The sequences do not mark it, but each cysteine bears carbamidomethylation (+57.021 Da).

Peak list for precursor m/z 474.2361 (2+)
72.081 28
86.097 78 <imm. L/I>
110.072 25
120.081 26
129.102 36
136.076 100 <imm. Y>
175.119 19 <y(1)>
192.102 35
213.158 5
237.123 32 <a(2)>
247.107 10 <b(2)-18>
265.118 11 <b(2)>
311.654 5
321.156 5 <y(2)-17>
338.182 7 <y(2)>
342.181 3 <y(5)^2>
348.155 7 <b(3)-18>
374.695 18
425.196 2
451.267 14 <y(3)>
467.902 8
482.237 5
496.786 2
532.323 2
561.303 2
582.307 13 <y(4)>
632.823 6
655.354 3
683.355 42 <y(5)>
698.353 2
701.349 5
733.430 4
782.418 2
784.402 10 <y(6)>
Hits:
1. YTTMIYR: 99%
Mass error: -0.6 ppm
Source protein: Glutathione S-transferase P (gst-1, P10299)
Protein positions: 101-107
Taxon: Caenorhabditis elegans
Precursor neutral mass: 946.458 Da

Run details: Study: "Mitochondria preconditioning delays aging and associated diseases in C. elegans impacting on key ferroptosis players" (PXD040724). The sample derives from Caenorhabditis elegans. About 4000 worms per sample lysed with a TissueLyser II, in-solution tryptic digestion, micro-SPE clean-up, LC-MS/MS on a Q Exactive. Conditions of this sample: material: whole worms; extract: tryptic digest of worm lysate. Protease for the digest: trypsin. Mass spectrometer: Q Exactive.